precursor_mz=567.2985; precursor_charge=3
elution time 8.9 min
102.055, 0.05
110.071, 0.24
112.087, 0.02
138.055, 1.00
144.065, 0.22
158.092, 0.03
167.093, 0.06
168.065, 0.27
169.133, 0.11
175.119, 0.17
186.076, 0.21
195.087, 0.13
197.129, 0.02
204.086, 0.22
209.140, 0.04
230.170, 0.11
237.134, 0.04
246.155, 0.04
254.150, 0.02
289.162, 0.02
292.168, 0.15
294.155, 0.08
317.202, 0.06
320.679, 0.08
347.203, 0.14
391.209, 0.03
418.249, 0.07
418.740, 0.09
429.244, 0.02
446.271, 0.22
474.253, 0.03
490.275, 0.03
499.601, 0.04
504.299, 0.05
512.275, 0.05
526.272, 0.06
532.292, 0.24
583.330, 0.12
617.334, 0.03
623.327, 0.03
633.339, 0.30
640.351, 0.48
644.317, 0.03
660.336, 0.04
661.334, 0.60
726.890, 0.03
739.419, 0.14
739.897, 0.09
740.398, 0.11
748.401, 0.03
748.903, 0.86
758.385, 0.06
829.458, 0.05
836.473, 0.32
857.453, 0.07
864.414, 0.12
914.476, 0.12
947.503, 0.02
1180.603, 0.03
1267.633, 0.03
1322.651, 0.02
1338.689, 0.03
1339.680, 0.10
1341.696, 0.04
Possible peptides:
* [TMT6plex]-STNEPVGHVTAR plus O-linked sugar of composition HexNAc1 (+203.079 Da), site not determined, 0.90
Neutral mass: 1698.874 Da
Marked peaks:
mz,ion
102.055,imm E
110.071,imm H
112.087,imm R-NH3
138.055,ox HexNAc fragment
144.065,ox HexNAc fragment
158.092,y1-NH3
167.093,int(GH-CO)
168.065,ox HexNAc-2H2O
169.133,int(PV-CO)
175.119,y1
186.076,ox HexNAc-H2O
195.087,int(GH)
197.129,int(PV)
204.086,ox HexNAc
209.140,int(HV-CO)
230.170,cleaved tag
237.134,int(HV)
246.155,y2
254.150,int(PVG)
292.168,y5²⁺
294.155,int(VGH)
317.202,b1
320.679,y6²⁺
347.203,y3
391.209,int(PVGH)
418.249,b2
418.740,y8²⁺
429.244,y4-NH3
446.271,y4
474.253,y9-H2O²⁺
490.275,int(PVGHV)
499.601,Y0³⁺
504.299,a3
526.272,b8²⁺
532.292,b3
583.330,y5
623.327,y6-NH3
633.339,a4
640.351,y6
661.334,b4
739.419,y7
748.903,Y0²⁺
758.385,b5
829.458,a6
836.473,y8
857.453,b6
914.476,b7
947.503,y9-H2O
1180.603,y11

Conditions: The sample was sourced from Gallus gallus. Recorded for this sample: strain: specific-pathogen-free chicken; material: bursa of Fabricius; fraction: 8. Enzyme used for proteolysis: trypsin. Instrument: Q Exactive Plus (fragmentation by HCD).